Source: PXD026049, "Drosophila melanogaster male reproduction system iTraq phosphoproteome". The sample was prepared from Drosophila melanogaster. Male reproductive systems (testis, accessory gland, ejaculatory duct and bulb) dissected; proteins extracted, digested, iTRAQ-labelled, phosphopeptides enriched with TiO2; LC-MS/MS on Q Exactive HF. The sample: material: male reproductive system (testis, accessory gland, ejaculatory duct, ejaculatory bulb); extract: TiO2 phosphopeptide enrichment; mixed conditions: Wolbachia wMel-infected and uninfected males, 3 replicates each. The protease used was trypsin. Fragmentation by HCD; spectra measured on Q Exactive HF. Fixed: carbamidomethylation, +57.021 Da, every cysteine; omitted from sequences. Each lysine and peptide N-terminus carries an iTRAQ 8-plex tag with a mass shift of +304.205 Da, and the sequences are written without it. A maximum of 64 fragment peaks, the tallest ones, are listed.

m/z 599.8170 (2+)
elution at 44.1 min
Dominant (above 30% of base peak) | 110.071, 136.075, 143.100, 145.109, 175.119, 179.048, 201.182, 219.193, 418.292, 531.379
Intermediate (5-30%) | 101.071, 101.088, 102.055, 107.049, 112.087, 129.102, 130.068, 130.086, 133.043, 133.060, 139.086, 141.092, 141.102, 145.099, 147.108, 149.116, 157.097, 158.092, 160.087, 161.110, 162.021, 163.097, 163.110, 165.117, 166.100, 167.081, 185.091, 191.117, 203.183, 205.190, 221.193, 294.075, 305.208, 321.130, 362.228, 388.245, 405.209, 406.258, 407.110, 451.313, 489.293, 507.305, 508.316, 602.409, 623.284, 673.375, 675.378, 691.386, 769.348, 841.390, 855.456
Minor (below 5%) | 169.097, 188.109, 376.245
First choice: LLATTTDC
P(correct): 95%
Error: -2.0 ppm
Matched intensity: 18%
Bonds covered: 5 of 7
Protein: AT16669p (Dmel\CG9570, Q9W5X6)
Position in protein: 203-210
Protein's organism: Drosophila melanogaster
Residues the ladder does not order: none
Interpreted peaks: 133.043 [immonium C(cam)] | 179.048 [y1] | 294.075 [y2] | 418.292 [b1] | 531.379 [b2] | 602.409 [b3]